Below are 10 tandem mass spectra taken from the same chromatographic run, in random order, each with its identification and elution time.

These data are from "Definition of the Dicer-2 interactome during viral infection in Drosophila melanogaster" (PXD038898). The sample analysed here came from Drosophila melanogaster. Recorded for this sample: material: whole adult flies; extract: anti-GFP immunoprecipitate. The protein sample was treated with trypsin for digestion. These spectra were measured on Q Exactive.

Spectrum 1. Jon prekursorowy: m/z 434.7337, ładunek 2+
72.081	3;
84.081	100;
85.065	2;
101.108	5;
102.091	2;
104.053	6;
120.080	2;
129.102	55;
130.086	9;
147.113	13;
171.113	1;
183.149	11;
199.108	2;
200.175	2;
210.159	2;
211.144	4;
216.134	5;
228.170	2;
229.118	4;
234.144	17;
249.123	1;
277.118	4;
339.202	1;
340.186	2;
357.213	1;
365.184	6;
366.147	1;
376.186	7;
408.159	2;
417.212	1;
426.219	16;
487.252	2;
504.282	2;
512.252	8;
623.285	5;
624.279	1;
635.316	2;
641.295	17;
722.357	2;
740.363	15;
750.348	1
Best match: DLKFMSK
P(correct): 0.99
Could also be: n/a
Identified fragments: 84.08 -> Imm-K-NH3, 101.11 -> Imm-K, 104.05 -> Imm-M, 120.08 -> Imm-F, 129.10 -> y1-H2O, 130.09 -> y1-NH3, 147.11 -> y1, 216.13 -> y2-H2O, 229.12 -> b2, 234.14 -> y2, 339.20 -> b3-H2O, 340.19 -> b3-NH3, 357.21 -> b3, 365.18 -> y3, 366.15 -> internal FMS, 426.22 -> prec-NH3²⁺, 487.25 -> b4-NH3, 504.28 -> b4, 512.25 -> y4, 635.32 -> b5, 722.36 -> b6
Elution time: 43.6 minutes

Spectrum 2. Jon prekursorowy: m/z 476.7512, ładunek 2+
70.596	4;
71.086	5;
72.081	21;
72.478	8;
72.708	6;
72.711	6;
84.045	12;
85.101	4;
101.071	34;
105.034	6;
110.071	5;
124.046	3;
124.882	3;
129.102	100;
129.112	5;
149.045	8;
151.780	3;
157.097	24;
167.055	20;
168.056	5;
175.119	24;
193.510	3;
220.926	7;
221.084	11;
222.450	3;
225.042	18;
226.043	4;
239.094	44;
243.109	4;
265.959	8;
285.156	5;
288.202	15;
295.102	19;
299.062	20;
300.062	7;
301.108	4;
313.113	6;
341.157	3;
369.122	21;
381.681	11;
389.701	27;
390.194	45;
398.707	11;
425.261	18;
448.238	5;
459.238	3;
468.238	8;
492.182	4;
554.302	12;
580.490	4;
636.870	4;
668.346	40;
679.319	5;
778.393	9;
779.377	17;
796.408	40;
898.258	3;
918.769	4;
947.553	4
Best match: GVQNEHIR
P(correct): 0.99
Could also be: n/a
Identified fragments: 72.08 -> Imm-V, 84.05 -> Imm-E-H2O, 101.07 -> Imm-Q, 110.07 -> Imm-H, 129.10 -> a2, 129.11 -> Imm-R, 157.10 -> b2, 175.12 -> y1, 243.11 -> internal QN, 285.16 -> b3, 288.20 -> y2, 389.70 -> b7²⁺, 390.19 -> y6-NH3²⁺, 398.71 -> y6²⁺, 425.26 -> y3, 448.24 -> y7²⁺, 468.24 -> prec-NH3²⁺, 554.30 -> y4, 668.35 -> y5, 778.39 -> b7, 779.38 -> y6-NH3, 796.41 -> y6
Elution time: 20.4 minutes

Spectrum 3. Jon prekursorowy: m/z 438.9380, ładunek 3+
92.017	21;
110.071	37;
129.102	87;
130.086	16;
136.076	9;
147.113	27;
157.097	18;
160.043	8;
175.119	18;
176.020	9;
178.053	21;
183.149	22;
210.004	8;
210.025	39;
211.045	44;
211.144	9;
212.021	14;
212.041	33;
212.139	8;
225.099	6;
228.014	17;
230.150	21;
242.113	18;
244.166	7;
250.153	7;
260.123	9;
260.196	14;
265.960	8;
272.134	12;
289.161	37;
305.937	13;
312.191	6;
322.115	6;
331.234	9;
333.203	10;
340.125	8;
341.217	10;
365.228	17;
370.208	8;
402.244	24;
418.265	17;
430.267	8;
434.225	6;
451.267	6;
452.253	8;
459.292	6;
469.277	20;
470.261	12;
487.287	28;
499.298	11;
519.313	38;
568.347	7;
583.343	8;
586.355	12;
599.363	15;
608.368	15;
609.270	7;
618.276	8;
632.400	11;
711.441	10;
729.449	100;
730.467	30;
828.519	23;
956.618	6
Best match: VGTTKVPLTSALK
P(correct): 0.99
Could also be: n/a
Identified fragments: 129.10 -> a2, 130.09 -> y1-NH3, 147.11 -> y1, 157.10 -> b2, 183.15 -> internal PL-CO, 211.14 -> internal PL, 230.15 -> a3, 242.11 -> internal GTT-H2O, 260.12 -> internal GTT, 260.20 -> y2, 312.19 -> internal PLT, 331.23 -> y3, 333.20 -> b7-H2O²⁺, 365.23 -> y7²⁺, 418.27 -> y4, 430.27 -> internal TTKV, 459.29 -> a5, 469.28 -> b5-H2O, 470.26 -> b5-NH3, 487.29 -> b5, 519.31 -> y5, 568.35 -> b6-H2O, 583.34 -> internal PLTSAL, 586.36 -> b6, 599.36 -> y12-H2O²⁺, 608.37 -> y12²⁺, 632.40 -> y6, 711.44 -> y7-H2O, 729.45 -> y7, 828.52 -> y8, 956.62 -> y9
Elution time: 73.7 minutes

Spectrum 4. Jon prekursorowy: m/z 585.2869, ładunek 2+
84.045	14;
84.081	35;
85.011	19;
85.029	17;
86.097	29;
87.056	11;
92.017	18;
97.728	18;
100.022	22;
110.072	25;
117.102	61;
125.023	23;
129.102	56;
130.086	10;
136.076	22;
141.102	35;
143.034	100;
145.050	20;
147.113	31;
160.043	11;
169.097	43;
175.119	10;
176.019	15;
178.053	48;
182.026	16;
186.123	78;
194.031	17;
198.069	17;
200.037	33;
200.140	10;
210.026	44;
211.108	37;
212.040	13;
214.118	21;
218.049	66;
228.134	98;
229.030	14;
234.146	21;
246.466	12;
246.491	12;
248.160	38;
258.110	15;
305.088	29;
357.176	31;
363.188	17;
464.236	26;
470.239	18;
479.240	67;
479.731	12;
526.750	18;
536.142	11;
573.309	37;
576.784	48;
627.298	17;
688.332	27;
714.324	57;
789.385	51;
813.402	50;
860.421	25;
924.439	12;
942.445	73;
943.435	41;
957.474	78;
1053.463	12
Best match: VQEVSYTDTK
P(correct): 0.99
Could also be: n/a
Identified fragments: 84.05 -> Imm-E-H2O, 84.08 -> Imm-K-NH3, 129.10 -> y1-H2O, 130.09 -> y1-NH3, 136.08 -> Imm-Y, 147.11 -> y1, 200.14 -> a2, 211.11 -> b2-NH3, 228.13 -> b2, 248.16 -> y2, 357.18 -> b3, 363.19 -> y3, 464.24 -> y4, 526.75 -> y9-H2O²⁺, 627.30 -> y5, 688.33 -> b6-H2O, 714.32 -> y6, 789.39 -> b7-H2O, 813.40 -> y7, 924.44 -> y8-H2O, 942.45 -> y8, 1053.46 -> y9-NH3
Elution time: 42.9 minutes

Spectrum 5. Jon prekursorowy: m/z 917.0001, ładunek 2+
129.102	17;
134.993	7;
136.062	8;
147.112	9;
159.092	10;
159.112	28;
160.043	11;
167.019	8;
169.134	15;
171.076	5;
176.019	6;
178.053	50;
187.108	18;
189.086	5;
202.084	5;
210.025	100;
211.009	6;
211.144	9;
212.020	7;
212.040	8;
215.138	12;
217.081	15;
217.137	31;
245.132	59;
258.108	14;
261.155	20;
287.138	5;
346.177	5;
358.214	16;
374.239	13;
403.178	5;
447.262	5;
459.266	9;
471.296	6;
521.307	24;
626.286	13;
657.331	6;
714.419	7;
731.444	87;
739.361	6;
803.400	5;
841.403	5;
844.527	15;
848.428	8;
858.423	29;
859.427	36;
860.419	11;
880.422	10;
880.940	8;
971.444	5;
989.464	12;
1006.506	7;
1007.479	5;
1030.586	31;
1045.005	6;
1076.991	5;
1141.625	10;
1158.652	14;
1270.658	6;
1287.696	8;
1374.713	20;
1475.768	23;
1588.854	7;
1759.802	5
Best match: LMITSEQGEIPIFLNK
P(correct): 0.90
Could also be: n/a
Identified fragments: 129.10 -> y1-H2O, 147.11 -> y1, 171.08 -> internal TS-H2O, 189.09 -> internal TS, 211.14 -> internal IP, 215.14 -> internal IT, 217.08 -> internal SE, 217.14 -> a2, 245.13 -> b2, 258.11 -> internal EQ, 261.16 -> y2, 346.18 -> internal MIT, 358.21 -> b3, 374.24 -> y3, 459.27 -> b4, 471.30 -> internal IPIF, 521.31 -> y4, 657.33 -> b6-H2O, 714.42 -> y6-NH3, 731.44 -> y6, 803.40 -> b7, 844.53 -> y7, 860.42 -> b8, 971.44 -> b9-H2O, 989.46 -> b9, 1030.59 -> y9, 1141.63 -> y10-NH3, 1158.65 -> y10, 1270.66 -> y11-NH3, 1287.70 -> y11, 1374.71 -> y12, 1475.77 -> y13, 1588.85 -> y14
Elution time: 130.9 minutes

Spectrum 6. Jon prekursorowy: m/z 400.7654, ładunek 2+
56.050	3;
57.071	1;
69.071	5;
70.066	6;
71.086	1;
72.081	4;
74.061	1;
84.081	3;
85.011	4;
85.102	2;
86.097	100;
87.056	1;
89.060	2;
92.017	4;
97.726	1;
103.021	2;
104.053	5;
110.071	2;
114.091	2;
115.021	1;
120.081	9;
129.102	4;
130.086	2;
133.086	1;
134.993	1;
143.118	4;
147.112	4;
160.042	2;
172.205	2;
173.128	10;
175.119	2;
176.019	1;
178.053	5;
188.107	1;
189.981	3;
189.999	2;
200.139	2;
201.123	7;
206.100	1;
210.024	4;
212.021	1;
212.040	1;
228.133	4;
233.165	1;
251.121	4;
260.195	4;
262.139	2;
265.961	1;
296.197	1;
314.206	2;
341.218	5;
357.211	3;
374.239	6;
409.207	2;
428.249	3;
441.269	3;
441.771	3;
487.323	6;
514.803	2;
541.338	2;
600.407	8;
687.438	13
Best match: ISLLNLK
P(correct): 0.99
Could also be: n/a
Identified fragments: 84.08 -> Imm-K-NH3, 86.10 -> Imm-L/I, 87.06 -> Imm-N, 129.10 -> y1-H2O, 130.09 -> y1-NH3, 147.11 -> y1, 173.13 -> a2, 200.14 -> internal LN-CO, 201.12 -> b2, 228.13 -> internal LN, 260.20 -> y2, 296.20 -> b3-H2O, 314.21 -> b3, 341.22 -> internal LLN, 357.21 -> y3-NH3, 374.24 -> y3, 428.25 -> internal SLLN, 487.32 -> y4, 541.34 -> b5, 600.41 -> y5, 687.44 -> y6
Elution time: 95.3 minutes

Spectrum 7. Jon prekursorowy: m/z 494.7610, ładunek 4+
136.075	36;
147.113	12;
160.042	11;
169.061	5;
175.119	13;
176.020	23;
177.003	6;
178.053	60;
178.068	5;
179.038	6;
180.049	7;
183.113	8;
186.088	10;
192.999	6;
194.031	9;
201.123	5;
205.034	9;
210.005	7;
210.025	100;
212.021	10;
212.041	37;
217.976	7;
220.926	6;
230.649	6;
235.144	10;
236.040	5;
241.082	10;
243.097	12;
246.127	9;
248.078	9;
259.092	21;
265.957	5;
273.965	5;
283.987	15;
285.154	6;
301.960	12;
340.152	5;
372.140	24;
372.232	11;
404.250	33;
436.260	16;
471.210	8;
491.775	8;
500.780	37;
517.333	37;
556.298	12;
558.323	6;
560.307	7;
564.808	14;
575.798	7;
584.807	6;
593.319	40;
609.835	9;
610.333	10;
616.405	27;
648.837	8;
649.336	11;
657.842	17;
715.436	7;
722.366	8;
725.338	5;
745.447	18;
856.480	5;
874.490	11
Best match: LKGAYEEGQEQLEAVRR
P(correct): 0.99
Could also be: n/a
Identified fragments: 136.08 -> Imm-Y, 175.12 -> y1, 372.23 -> y6²⁺, 436.26 -> y7²⁺, 491.78 -> y8-H2O²⁺, 500.78 -> y8²⁺, 556.30 -> y9-NH3²⁺, 564.81 -> y9²⁺, 584.81 -> y10-NH3²⁺, 593.32 -> y10²⁺, 648.84 -> y11-H2O²⁺, 649.34 -> y11-NH3²⁺, 657.84 -> y11²⁺, 722.37 -> y12²⁺
Elution time: 95.3 minutes

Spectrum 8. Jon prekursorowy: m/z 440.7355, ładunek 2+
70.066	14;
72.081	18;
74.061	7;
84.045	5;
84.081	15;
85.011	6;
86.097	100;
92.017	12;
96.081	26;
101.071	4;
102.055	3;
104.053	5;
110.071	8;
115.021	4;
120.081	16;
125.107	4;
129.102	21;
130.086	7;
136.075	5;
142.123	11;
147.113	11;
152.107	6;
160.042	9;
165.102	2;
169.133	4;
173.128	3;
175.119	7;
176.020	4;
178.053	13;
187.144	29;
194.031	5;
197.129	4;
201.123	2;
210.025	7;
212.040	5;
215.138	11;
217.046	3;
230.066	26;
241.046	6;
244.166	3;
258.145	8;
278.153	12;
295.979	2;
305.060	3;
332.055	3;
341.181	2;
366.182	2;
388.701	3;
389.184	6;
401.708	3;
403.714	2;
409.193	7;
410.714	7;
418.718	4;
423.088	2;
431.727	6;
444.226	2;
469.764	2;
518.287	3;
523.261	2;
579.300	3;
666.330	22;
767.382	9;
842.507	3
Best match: LTSGLMMK
P(correct): 0.99
Could also be: n/a
Identified fragments: 74.06 -> Imm-T, 84.08 -> Imm-K-NH3, 86.10 -> Imm-L/I, 104.05 -> Imm-M, 129.10 -> y1-H2O, 130.09 -> y1-NH3, 147.11 -> y1, 187.14 -> a2, 197.13 -> b2-H2O, 215.14 -> b2, 258.15 -> internal SGL, 278.15 -> y2, 341.18 -> b4-H2O, 389.18 -> internal SGLM, 409.19 -> y3, 431.73 -> prec-H2O²⁺, 579.30 -> y5, 666.33 -> y6, 767.38 -> y7
Elution time: 61.4 minutes

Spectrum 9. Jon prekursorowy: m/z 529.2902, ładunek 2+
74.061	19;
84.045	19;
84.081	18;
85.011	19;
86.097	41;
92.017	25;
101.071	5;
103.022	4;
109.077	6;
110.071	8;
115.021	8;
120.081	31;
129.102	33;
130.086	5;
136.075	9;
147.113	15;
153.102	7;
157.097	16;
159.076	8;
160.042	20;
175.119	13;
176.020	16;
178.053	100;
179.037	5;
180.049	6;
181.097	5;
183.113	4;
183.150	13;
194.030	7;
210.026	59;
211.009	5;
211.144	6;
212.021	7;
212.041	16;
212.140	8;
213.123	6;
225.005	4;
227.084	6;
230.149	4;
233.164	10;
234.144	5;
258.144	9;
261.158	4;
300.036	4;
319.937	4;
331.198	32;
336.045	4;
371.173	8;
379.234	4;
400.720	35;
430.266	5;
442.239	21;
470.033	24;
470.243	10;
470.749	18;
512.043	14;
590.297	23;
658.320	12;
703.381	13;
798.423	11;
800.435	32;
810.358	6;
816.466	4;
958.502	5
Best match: VGTPIC[Carbamidomethyl]VPSK
P(correct): 0.99
Could also be: n/a
Identified fragments: 74.06 -> Imm-T, 84.08 -> Imm-K-NH3, 86.10 -> Imm-L/I, 129.10 -> a2, 130.09 -> y1-NH3, 147.11 -> y1, 157.10 -> b2, 230.15 -> a3, 234.14 -> y2, 258.14 -> b3, 331.20 -> y3, 371.17 -> internal PIC[Carbamidomethyl], 400.72 -> y7²⁺, 430.27 -> y4, 442.24 -> y8-H2O²⁺, 470.24 -> internal PIC[Carbamidomethyl]V, 470.75 -> y9-H2O²⁺, 590.30 -> y5, 703.38 -> y6, 800.44 -> y7, 958.50 -> y9
Elution time: 62.6 minutes

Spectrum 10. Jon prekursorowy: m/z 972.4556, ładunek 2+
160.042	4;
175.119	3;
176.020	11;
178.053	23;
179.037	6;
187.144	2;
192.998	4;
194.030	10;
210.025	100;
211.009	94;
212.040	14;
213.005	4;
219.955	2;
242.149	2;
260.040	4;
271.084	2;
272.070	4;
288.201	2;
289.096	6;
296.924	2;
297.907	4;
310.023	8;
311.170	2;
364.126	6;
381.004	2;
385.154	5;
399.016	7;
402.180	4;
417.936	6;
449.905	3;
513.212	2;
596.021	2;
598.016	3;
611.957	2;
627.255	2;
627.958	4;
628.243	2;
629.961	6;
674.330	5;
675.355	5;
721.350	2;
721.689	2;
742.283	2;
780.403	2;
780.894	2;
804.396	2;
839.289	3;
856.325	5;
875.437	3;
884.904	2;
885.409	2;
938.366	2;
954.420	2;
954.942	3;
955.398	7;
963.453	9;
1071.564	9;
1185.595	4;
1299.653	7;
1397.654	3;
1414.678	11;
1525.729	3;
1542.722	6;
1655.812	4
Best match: QC[Carbamidomethyl]LQDNNVPAEC[Carbamidomethyl]QVLR
P(correct): 0.99
Could also be: n/a
Identified fragments: 175.12 -> y1, 271.08 -> b2-H2O, 272.07 -> b2-NH3, 288.20 -> y2, 289.10 -> b2, 311.17 -> internal NVP, 385.15 -> b3-NH3, 402.18 -> b3, 513.21 -> b4-NH3, 627.26 -> b5-H2O, 628.24 -> b5-NH3, 675.36 -> y5, 742.28 -> b6-NH3, 804.40 -> y6, 856.33 -> b7-NH3, 875.44 -> y7, 954.42 -> b8-H2O, 955.40 -> b8-NH3, 963.45 -> prec-H2O²⁺, 1071.56 -> y9, 1185.60 -> y10, 1299.65 -> y11, 1397.65 -> y12-NH3, 1414.68 -> y12, 1525.73 -> y13-NH3, 1542.72 -> y13, 1655.81 -> y14
Elution time: 81.6 minutes